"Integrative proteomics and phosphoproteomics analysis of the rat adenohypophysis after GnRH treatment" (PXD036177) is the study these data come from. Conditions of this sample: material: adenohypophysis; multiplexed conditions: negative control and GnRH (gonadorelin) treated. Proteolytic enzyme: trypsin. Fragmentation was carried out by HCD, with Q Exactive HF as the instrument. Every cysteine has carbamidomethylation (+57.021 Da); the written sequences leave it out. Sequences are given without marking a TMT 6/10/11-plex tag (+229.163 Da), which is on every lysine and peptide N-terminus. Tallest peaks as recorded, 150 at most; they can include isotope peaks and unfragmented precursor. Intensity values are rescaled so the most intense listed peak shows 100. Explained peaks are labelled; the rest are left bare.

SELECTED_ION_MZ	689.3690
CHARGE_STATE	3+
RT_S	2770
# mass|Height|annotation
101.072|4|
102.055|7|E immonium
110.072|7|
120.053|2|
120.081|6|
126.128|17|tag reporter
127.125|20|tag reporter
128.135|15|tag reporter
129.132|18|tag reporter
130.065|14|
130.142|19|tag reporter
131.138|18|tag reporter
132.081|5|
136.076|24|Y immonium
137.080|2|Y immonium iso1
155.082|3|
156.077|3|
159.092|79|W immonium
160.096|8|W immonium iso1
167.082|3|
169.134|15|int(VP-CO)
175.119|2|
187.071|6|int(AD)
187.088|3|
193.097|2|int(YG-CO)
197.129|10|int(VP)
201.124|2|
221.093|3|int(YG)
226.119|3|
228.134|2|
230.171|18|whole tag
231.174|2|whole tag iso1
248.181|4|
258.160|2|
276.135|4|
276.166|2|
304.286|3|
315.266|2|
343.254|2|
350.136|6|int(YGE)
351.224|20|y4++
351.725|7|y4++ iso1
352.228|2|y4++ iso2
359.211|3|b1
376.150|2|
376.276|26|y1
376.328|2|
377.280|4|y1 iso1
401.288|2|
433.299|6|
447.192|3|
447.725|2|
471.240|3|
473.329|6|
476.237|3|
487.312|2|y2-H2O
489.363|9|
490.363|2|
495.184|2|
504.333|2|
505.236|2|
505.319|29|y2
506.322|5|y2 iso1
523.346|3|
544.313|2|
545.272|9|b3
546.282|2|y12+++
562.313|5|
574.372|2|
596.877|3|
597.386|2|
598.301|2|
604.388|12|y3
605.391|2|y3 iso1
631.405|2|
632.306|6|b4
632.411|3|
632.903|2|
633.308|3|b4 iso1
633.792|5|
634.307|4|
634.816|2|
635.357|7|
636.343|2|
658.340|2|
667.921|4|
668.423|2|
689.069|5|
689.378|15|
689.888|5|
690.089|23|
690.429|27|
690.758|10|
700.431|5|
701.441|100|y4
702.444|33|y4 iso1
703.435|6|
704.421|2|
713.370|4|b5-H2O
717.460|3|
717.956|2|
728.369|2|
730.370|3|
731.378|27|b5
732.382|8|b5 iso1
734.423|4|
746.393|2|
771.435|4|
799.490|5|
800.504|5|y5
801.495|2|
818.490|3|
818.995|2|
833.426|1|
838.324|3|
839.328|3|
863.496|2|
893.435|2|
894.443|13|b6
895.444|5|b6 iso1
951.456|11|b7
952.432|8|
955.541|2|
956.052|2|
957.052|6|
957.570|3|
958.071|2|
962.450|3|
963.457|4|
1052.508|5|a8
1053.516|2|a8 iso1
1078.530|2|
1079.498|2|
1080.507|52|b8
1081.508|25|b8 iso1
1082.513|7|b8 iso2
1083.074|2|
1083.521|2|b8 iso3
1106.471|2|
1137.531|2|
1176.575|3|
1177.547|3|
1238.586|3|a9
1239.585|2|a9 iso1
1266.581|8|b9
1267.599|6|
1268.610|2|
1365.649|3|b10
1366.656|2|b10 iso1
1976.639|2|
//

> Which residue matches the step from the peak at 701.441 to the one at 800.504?
The gap amounts to 99.063; the matching residue is valine (V) at residue mass 99.068.

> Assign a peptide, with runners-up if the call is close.
* EADSVYGEWVPVEK (99%)